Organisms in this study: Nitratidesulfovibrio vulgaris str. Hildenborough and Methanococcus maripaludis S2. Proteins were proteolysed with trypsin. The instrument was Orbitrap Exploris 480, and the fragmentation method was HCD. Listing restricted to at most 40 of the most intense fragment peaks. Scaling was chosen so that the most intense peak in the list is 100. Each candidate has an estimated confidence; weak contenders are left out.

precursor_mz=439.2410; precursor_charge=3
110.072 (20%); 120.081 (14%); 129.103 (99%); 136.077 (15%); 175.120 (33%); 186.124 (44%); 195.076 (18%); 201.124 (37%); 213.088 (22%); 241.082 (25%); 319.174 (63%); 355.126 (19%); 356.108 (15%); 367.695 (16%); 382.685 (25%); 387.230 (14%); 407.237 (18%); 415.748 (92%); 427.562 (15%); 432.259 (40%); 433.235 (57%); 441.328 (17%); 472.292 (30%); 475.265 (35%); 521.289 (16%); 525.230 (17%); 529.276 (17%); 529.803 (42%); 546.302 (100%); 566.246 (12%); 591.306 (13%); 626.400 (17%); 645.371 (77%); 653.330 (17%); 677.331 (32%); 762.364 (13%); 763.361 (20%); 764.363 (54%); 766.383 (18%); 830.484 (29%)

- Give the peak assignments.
  y1 (175.120); y3 (319.174); y4 (432.259); y5 (546.302); y6 (645.371); y8 (830.484); y8^2 (415.748); y9^2 (472.292); y10^2 (529.803); y5-17 (529.276); y8-17^2 (407.237); y10-17^2 (521.289); b2-17 (241.082); b3-18 (355.126); b3-17 (356.108); b5-18 (525.230); b6-18 (653.330); precursor-18^3 (433.235); int GK (186.124)

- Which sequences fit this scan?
  1. QEDIGKVNLGSR, probability 99%

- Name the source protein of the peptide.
  Methyl-accepting chemotaxis protein (DVU_0608, Q72EH0, Nitratidesulfovibrio vulgaris), residues 122 to 133.

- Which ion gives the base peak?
  It is y5 at m/z 546.302: the last 5 residues (NLGSR), charge 1+.